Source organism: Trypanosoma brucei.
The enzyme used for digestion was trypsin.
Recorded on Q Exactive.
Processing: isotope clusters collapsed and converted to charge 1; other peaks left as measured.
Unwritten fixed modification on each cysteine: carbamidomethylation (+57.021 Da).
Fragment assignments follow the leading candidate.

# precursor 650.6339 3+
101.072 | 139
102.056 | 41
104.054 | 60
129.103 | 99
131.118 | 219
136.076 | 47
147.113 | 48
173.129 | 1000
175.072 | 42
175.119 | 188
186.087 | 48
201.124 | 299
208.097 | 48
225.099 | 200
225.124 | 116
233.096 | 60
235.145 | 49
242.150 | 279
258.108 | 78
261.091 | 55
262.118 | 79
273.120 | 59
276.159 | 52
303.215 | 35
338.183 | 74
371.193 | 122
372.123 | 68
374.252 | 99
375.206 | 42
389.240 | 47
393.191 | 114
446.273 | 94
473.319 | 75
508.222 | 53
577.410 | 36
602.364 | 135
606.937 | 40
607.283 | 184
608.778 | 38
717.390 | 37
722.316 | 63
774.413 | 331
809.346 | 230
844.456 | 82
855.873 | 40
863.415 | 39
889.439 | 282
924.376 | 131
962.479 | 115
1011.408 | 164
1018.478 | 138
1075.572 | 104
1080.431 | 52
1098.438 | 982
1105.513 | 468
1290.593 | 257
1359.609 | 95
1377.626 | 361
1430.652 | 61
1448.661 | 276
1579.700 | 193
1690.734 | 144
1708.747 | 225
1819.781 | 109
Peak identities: 175.119 [y1], 303.215 [y2], 374.252 [y3], 473.319 [y4], 602.364 [y5], 717.390 [y6], 774.413 [y7], 889.439 [y8], 1018.478 [y9], 1105.513 [y10], 1290.593 [y12], 1377.626 [y13], 1448.661 [y14], 1579.700 [y15], 1708.747 [y16], 242.150 [b2], 371.193 [b3], 608.778 [y11-NH3^2+], 1359.609 [y13-H2O], 1430.652 [y14-H2O], 1690.734 [y16-H2O], 1819.781 [y17-NH3], 225.124 [b2-NH3], 186.087 [internal GQ], 233.096 [internal EM-CO], 258.108 [internal QE], 261.091 [internal EM], 273.120 [internal SGQ], 101.072 [imm Q], 102.056 [imm E], 104.054 [imm M]
Possible identities:
- IQEMASGQSEDGDEVAKR (confidence 99%)
Modified residues: none | Elemental formula: C77H128N24O33S | Calculated mass: 1948.8796 Da | Explained intensity: 48% | Cleavages seen: 15 of 17 | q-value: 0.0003 | Precursor neutral mass: 1948.880 Da